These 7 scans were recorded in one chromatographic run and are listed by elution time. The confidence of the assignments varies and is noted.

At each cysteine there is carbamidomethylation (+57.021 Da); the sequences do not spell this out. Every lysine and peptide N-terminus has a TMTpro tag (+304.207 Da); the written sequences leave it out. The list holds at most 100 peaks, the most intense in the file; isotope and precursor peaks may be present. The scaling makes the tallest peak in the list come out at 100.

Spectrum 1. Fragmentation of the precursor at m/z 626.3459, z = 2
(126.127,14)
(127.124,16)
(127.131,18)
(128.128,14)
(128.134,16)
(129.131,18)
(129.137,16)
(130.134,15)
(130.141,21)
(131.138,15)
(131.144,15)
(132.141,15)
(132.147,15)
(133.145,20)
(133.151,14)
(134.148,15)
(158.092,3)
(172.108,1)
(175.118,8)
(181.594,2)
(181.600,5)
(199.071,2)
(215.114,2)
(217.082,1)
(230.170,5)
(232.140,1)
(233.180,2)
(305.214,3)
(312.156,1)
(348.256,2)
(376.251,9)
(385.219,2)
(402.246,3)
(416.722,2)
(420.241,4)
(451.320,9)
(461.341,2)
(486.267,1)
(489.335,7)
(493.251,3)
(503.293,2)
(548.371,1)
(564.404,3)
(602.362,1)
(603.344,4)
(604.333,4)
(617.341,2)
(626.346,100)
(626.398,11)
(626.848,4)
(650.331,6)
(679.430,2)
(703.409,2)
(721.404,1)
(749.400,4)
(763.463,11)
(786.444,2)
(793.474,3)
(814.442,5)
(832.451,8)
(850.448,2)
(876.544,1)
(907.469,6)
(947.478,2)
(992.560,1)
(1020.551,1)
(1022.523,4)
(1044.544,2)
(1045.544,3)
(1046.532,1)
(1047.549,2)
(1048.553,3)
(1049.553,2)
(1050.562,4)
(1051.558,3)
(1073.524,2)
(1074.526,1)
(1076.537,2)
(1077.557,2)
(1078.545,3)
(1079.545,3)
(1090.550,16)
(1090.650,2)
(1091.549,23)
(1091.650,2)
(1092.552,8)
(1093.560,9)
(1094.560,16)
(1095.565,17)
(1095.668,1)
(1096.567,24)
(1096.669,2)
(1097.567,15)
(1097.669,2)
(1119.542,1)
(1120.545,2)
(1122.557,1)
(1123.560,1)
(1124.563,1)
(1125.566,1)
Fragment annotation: 175.118 = y1; 232.140 = y2; 402.246 = y4; 503.293 = y5; 602.362 = y6; 703.409 = y7; 832.451 = y8; 420.241 = b1; 650.331 = b3; 749.400 = b4; 850.448 = b5; 907.469 = b6; 1020.551 = b7; 158.092 = y1-17; 215.114 = y2-17; 385.219 = y4-17; 486.267 = y5-17; 814.442 = y8-18; 721.404 = a4; 992.560 = a7; 617.341 = prec-18^2+; 626.346 = prec^2+; 305.214 = whole tag; 126.127 = reporter; 127.124 = reporter; 127.131 = reporter; 128.128 = reporter; 128.134 = reporter; 129.131 = reporter; 129.137 = reporter; 130.134 = reporter; 130.141 = reporter; 131.138 = reporter; 131.144 = reporter; 132.141 = reporter; 132.147 = reporter; 133.145 = reporter; 133.151 = reporter; 134.148 = reporter; 626.848 = prec^2+ 13C
Best hit: DT[Formyl]TVTGLGR
Assignment confidence: probable, 90%

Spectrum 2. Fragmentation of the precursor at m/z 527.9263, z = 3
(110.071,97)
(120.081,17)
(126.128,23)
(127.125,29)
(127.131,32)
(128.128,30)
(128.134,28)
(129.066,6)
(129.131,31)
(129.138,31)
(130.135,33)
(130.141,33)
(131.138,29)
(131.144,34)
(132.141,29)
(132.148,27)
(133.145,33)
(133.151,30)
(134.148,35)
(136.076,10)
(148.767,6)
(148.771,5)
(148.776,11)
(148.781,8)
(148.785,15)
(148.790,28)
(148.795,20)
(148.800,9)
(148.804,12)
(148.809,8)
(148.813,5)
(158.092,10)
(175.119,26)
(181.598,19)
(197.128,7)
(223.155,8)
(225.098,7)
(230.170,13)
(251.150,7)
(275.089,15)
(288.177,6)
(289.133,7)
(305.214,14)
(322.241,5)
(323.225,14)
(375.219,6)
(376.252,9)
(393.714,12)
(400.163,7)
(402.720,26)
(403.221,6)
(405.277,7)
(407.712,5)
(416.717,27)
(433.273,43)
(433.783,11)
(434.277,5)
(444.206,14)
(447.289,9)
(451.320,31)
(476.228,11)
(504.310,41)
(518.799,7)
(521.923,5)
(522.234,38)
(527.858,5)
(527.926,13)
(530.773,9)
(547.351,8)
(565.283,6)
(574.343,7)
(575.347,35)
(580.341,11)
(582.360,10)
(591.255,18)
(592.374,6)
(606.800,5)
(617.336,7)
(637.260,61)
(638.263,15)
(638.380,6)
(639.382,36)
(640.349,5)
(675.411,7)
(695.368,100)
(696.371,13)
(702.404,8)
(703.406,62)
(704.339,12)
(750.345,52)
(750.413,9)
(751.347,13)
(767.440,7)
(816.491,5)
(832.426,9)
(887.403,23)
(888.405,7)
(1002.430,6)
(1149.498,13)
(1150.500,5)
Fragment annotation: 175.119 = y1; 522.234 = y4; 637.260 = y5; 750.345 = y6; 887.403 = y7; 444.206 = y7^2+; 1002.430 = y8; 1149.498 = y9; 433.273 = b1; 580.341 = b2; 695.368 = b3; 832.426 = b4; 416.717 = b4^2+; 530.773 = b6^2+; 158.092 = y1-17; 289.133 = y2-17; 407.712 = b4-18^2+; 405.277 = a1; 521.923 = prec-18^3+; 527.926 = prec^3+; 223.155 = HL-28 internal; 251.150 = HL internal; 400.163 = FDH internal; 110.071 = immonium H; 120.081 = immonium F; 305.214 = whole tag; 126.128 = reporter; 127.125 = reporter; 127.131 = reporter; 128.128 = reporter; 128.134 = reporter; 129.131 = reporter; 129.138 = reporter; 130.135 = reporter; 130.141 = reporter; 131.138 = reporter; 131.144 = reporter; 132.141 = reporter; 132.148 = reporter; 133.145 = reporter; 133.151 = reporter; 134.148 = reporter; 434.277 = b1 13C; 638.263 = y5 13C; 696.371 = b3 13C; 751.347 = y6 13C; 888.405 = y7 13C; 1150.500 = y9 13C
Best hit: QFDHLDS[Formyl]TMR
Assignment confidence: uncertain, 50%
Next best: QFDHLDST[Formyl]MR [uncertain, 40%]

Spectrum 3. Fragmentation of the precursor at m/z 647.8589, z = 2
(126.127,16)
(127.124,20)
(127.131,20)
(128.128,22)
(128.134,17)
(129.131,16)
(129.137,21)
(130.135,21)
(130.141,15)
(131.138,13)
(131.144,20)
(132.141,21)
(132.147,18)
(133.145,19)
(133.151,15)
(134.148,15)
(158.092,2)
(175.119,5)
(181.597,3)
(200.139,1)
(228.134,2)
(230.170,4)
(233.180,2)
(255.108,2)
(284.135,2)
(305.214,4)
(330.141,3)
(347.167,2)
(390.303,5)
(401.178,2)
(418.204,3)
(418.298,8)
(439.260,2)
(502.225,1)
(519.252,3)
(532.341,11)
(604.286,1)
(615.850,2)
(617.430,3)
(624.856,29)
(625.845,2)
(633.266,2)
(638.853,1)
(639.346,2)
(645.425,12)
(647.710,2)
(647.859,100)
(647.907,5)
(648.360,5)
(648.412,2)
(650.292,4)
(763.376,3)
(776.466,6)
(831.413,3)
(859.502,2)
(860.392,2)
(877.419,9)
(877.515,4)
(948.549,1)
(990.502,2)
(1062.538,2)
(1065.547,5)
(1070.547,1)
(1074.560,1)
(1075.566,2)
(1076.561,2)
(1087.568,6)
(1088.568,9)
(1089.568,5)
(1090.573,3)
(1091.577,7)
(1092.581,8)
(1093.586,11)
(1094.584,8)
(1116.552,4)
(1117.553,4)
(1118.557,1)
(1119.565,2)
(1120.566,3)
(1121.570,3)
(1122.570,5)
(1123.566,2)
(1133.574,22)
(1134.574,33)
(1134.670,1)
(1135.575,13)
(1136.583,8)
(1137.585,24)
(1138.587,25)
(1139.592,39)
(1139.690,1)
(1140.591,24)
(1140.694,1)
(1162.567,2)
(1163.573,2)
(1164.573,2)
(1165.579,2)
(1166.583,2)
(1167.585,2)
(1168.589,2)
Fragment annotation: 175.119 = y1; 347.167 = y3; 418.204 = y4; 519.252 = y5; 650.292 = y6; 763.376 = y7; 877.419 = y8; 418.298 = b1; 532.341 = b2; 645.425 = b3; 776.466 = b4; 877.515 = b5; 948.549 = b6; 158.092 = y1-17; 330.141 = y3-17; 401.178 = y4-17; 502.225 = y5-17; 633.266 = y6-17; 860.392 = y8-17; 859.502 = b5-18; 390.303 = a1; 617.430 = a3; 638.853 = prec-18^2+; 639.346 = prec-17^2+; 647.859 = prec^2+; 305.214 = whole tag; 126.127 = reporter; 127.124 = reporter; 127.131 = reporter; 128.128 = reporter; 128.134 = reporter; 129.131 = reporter; 129.137 = reporter; 130.135 = reporter; 130.141 = reporter; 131.138 = reporter; 131.144 = reporter; 132.141 = reporter; 132.147 = reporter; 133.145 = reporter; 133.151 = reporter; 134.148 = reporter; 648.360 = prec^2+ 13C
Best hit: LNIMTAGS[Formyl]R
Assignment confidence: probable, 90%

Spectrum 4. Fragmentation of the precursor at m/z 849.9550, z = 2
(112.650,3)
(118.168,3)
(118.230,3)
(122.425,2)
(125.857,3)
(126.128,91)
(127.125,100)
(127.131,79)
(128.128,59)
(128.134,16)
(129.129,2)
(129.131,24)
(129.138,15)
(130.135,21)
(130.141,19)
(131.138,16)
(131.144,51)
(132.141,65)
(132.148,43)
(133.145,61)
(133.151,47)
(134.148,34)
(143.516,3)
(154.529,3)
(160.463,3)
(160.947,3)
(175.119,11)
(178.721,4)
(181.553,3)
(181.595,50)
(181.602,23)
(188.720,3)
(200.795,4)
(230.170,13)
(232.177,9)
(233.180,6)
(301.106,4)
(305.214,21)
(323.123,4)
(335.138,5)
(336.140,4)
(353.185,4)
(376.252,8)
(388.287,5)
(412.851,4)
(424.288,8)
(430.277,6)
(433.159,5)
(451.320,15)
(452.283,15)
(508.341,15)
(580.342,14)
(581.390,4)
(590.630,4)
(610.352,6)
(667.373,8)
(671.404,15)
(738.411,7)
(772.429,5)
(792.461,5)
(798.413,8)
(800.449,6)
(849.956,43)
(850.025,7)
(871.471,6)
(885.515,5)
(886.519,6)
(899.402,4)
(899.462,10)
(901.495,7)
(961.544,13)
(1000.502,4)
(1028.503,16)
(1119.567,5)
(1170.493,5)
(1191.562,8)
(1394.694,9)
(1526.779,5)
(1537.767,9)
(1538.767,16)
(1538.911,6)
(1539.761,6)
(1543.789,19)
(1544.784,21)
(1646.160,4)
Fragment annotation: 451.320 = y1; 508.341 = y2; 671.404 = y3; 800.449 = y4; 901.495 = y5; 1119.567 = y7; 452.283 = b1; 580.342 = b2; 667.373 = b3; 798.413 = b4; 899.462 = b5; 1028.503 = b6; 1191.562 = b7; 424.288 = a1; 871.471 = a5; 1000.502 = a6; 849.956 = prec^2+; 305.214 = whole tag; 126.128 = reporter; 127.125 = reporter; 127.131 = reporter; 128.128 = reporter; 128.134 = reporter; 129.129 = reporter; 129.131 = reporter; 129.138 = reporter; 130.135 = reporter; 130.141 = reporter; 131.138 = reporter; 131.144 = reporter; 132.141 = reporter; 132.148 = reporter; 133.145 = reporter; 133.151 = reporter; 134.148 = reporter
Best hit: FQSMTEYGK
Assignment confidence: secure, 99%

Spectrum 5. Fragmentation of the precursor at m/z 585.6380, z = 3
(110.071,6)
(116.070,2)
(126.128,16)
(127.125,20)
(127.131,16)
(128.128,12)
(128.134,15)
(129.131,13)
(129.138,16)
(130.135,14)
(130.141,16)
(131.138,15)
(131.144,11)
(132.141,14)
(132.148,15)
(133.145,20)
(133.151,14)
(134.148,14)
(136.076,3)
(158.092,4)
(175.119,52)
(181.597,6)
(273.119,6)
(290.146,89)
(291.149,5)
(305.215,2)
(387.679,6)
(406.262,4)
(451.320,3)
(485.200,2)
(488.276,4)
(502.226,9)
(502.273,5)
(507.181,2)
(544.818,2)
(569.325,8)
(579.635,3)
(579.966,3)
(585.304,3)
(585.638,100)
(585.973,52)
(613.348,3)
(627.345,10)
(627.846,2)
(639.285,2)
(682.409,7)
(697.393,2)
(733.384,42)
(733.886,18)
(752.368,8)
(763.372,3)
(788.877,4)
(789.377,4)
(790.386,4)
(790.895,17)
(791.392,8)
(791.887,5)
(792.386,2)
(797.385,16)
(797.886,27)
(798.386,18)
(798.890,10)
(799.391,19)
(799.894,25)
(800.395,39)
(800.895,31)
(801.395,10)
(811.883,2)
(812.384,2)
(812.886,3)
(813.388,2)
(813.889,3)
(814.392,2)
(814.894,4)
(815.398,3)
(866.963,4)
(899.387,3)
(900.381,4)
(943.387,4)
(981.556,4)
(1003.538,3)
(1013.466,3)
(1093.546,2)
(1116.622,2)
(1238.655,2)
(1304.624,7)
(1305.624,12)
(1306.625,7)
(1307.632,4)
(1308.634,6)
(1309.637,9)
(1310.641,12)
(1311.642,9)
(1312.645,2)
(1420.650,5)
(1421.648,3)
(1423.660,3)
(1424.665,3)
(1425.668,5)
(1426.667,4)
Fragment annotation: 175.119 = y1; 290.146 = y2; 502.226 = y4; 639.285 = y5; 752.368 = y6; 406.262 = b1; 569.325 = b2; 682.409 = b3; 1003.538 = b6; 1116.622 = b7; 627.345 = b8^2+; 733.384 = b10^2+; 790.895 = b11^2+; 158.092 = y1-17; 273.119 = y2-17; 485.200 = y4-17; 943.387 = y8-17; 579.635 = prec-18^3+; 585.638 = prec^3+; 110.071 = immonium H; 136.076 = immonium Y; 305.215 = whole tag; 126.128 = reporter; 127.125 = reporter; 127.131 = reporter; 128.128 = reporter; 128.134 = reporter; 129.131 = reporter; 129.138 = reporter; 130.135 = reporter; 130.141 = reporter; 131.138 = reporter; 131.144 = reporter; 132.141 = reporter; 132.148 = reporter; 133.145 = reporter; 133.151 = reporter; 134.148 = reporter; 291.149 = y2 13C; 579.966 = prec-18^3+ 13C; 585.973 = prec^3+ 13C; 627.846 = b8^2+ 13C; 733.886 = b10^2+ 13C; 791.392 = b11^2+ 13C; 791.887 = b11^2+ 13C2; 792.386 = b11^2+ 13C3
Best hit: TYIIGELHPDDR plus a sodium ion in place of a proton (+21.982 Da), site not determined
Assignment confidence: probable, 90%

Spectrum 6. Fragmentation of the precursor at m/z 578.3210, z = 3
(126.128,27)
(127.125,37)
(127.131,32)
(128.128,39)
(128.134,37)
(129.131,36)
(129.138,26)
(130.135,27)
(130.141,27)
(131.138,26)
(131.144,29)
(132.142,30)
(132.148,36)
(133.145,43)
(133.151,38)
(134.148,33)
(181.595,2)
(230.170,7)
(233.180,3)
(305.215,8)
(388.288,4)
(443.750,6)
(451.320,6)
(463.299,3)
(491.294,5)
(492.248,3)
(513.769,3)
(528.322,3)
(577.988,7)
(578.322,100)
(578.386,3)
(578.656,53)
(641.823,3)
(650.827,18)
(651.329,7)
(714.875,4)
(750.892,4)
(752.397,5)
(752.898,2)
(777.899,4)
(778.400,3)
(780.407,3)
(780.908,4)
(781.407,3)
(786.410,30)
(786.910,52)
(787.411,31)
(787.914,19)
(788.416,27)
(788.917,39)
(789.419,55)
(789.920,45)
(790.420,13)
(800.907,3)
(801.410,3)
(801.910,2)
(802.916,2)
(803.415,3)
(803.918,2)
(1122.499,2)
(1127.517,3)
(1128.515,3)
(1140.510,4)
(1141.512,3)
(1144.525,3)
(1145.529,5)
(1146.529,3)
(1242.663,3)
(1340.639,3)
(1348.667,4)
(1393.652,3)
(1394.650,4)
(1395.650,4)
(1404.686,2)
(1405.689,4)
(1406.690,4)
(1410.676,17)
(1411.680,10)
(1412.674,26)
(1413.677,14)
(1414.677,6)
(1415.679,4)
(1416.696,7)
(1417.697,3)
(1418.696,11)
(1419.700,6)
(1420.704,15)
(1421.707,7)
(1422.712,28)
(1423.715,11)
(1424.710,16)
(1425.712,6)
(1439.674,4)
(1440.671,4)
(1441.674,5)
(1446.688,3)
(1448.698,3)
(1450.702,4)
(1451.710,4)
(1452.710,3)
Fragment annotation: 451.320 = y1; 1242.663 = y8; 491.294 = b1; 463.299 = a1; 578.322 = prec^3+; 305.215 = whole tag; 126.128 = reporter; 127.125 = reporter; 127.131 = reporter; 128.128 = reporter; 128.134 = reporter; 129.131 = reporter; 129.138 = reporter; 130.135 = reporter; 130.141 = reporter; 131.138 = reporter; 131.144 = reporter; 132.142 = reporter; 132.148 = reporter; 133.145 = reporter; 133.151 = reporter; 134.148 = reporter; 578.656 = prec^3+ 13C
Best hit: WLNENAVEK, carrying a sodium ion in place of a proton (+21.982 Da) at an undetermined site
Assignment confidence: uncertain, 40%

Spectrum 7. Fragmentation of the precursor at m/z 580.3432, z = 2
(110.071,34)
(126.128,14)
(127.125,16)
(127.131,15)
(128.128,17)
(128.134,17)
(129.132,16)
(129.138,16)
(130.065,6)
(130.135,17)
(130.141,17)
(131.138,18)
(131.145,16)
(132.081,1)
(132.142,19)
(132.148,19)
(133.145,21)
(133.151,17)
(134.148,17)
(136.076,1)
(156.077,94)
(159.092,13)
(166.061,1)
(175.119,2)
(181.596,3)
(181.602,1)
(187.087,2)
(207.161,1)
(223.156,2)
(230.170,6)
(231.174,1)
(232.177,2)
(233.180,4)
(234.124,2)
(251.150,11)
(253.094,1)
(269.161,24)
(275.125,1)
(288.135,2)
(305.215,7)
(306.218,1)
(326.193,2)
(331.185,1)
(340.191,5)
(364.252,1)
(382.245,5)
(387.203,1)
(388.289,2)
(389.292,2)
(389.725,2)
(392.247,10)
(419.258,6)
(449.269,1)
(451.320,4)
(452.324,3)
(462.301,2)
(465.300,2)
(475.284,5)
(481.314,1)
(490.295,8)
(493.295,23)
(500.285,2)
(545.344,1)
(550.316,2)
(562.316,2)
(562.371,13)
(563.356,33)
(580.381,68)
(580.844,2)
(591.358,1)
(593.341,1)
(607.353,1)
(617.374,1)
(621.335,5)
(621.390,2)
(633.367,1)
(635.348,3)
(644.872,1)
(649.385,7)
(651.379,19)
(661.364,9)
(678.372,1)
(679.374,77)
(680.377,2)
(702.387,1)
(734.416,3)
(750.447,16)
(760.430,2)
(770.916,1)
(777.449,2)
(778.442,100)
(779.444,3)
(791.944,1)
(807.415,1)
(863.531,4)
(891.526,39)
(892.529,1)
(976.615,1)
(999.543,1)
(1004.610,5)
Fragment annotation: 156.077 = y1; 269.161 = y2; 382.245 = y3; 481.314 = y4; 392.247 = b1; 493.295 = b2; 679.374 = b3; 778.442 = b4; 891.526 = b5; 1004.610 = b6; 251.150 = y2-18; 475.284 = b2-18; 661.364 = b3-18; 760.430 = b4-18; 364.252 = a1; 465.300 = a2; 651.379 = a3; 750.447 = a4; 863.531 = a5; 976.615 = a6; 288.135 = TW internal; 387.203 = TWV internal; 500.285 = TWVI internal; 110.071 = immonium H; 159.092 = immonium W; 305.215 = whole tag; 126.128 = reporter; 127.125 = reporter; 127.131 = reporter; 128.128 = reporter; 128.134 = reporter; 129.132 = reporter; 129.138 = reporter; 130.135 = reporter; 130.141 = reporter; 131.138 = reporter; 131.145 = reporter; 132.142 = reporter; 132.148 = reporter; 133.145 = reporter; 133.151 = reporter; 134.148 = reporter; 306.218 = whole tag 13C; 680.377 = b3 13C; 779.444 = b4 13C; 892.529 = b5 13C
Best hit: STWVILH
Assignment confidence: secure, 99%

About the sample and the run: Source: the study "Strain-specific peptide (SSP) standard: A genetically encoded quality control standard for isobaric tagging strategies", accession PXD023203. This one is from Mus musculus. Digestion was done with trypsin. The fragmentation method was HCD, and the measurements were made on Orbitrap Eclipse.